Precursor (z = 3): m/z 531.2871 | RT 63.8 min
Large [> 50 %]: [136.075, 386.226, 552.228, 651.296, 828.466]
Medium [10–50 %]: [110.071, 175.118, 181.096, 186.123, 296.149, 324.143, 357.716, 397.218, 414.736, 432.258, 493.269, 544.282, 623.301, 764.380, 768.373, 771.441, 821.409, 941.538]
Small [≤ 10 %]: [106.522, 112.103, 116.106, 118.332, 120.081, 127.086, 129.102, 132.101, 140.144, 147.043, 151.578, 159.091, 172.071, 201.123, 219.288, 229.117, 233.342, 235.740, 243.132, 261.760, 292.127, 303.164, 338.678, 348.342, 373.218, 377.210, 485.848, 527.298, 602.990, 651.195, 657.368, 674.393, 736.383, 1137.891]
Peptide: HWGGNVLGPK(+114.04)SVAR, 99%
Theoretical neutral mass: 1590.8379 Da; Cleavages seen: 8 of 13; Organism: Homo sapiens; Observed mass: 1590.839 Da
Fragment ions: 110.071 Imm-H | 159.091 Imm-W | 172.071 int(GN) | 175.118 y1 | 296.149 a2 | 324.143 b2 | 386.226 y6++ | 397.218 int(GPK(+114.04)) | 414.736 y7++ | 432.258 y4 | 552.228 b5 | 623.301 a6 | 651.296 b6 | 657.368 y5-NH3 | 674.393 y5 | 736.383 a7 | 764.380 b7 | 771.441 y6 | 821.409 b8 | 828.466 y7

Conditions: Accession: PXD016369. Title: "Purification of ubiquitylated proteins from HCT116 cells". The sample derives from Homo sapiens. The sample: strain: HCT116; material: cells; health: colon carcinoma; treatment: untreated; dose: 0 M; time: 0 min; extract: di-Gly peptide enrichment of TUBE-captured ubiquitylated proteins. The proteins had been digested by trypsin. Recorded on Q Exactive.